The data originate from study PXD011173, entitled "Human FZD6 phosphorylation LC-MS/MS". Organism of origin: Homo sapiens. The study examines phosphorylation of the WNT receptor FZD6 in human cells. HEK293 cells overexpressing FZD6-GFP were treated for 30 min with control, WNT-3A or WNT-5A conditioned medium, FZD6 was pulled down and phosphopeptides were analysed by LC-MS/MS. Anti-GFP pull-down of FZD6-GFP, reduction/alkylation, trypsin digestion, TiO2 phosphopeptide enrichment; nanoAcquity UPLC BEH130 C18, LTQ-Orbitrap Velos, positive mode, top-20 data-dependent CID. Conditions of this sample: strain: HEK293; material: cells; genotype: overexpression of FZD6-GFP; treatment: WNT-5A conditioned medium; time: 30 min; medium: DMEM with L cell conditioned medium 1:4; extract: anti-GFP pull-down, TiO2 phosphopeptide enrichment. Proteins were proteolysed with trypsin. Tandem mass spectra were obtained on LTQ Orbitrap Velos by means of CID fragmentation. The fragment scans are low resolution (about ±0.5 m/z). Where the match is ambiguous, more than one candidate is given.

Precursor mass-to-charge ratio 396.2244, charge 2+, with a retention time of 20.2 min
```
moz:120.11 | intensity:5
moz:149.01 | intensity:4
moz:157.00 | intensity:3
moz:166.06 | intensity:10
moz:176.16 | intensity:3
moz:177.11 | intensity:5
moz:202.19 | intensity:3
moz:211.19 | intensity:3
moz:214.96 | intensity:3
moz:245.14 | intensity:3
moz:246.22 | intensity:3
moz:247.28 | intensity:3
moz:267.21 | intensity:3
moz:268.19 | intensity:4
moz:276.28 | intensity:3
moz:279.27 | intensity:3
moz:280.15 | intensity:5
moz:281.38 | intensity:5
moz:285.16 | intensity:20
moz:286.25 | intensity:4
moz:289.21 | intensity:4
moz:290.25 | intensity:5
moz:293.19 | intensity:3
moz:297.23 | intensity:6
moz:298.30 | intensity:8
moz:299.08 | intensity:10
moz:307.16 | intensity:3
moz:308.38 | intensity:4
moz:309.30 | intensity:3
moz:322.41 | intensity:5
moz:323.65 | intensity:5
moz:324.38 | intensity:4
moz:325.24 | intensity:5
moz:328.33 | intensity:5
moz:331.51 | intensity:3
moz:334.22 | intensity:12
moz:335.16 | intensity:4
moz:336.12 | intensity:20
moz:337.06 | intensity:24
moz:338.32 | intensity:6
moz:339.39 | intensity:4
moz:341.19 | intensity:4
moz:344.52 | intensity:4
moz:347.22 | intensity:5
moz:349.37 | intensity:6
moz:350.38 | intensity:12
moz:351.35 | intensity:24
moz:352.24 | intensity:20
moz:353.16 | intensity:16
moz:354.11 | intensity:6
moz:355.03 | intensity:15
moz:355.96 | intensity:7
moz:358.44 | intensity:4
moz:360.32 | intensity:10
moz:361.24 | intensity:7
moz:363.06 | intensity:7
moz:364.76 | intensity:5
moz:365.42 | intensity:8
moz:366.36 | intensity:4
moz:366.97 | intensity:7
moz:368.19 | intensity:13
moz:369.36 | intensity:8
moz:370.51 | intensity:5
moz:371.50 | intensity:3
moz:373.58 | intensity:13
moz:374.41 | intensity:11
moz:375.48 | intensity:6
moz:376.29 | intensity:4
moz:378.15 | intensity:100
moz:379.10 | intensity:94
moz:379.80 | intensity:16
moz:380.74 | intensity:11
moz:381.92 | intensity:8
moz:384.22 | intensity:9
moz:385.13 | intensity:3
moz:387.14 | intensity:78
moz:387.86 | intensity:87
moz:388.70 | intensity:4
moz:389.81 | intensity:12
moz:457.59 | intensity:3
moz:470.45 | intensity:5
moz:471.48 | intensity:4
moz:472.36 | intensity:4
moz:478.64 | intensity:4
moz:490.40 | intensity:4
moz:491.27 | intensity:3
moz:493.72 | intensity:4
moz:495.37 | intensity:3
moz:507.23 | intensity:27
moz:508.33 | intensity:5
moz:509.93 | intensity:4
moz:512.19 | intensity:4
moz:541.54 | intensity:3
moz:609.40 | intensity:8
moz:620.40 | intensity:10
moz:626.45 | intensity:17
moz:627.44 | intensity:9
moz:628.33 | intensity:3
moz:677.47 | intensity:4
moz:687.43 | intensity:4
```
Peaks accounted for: 166.06 -> y1, 280.15 -> y2, 507.23 -> y4, 620.40 -> y5, 677.47 -> y6, 285.16 -> b3, 626.45 -> b6, 267.21 -> b3-H2O, 268.19 -> b3-NH3, 609.40 -> b6-NH3, 387.14 -> precursor-H2O^2, 120.11 -> F immonium, 508.33 -> y4 13C, 627.44 -> b6 13C
Proposed sequence: NGIKVNF, very strong
Molecular formula: C36H58N10O10
Precursor mass error: +0.6 ppm
Bond coverage: 5 of 6
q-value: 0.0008
Protein match: Green fluorescent protein (GFP, P42212)
Protein's organism: Aequorea victoria
Observed mass: 790.434 Da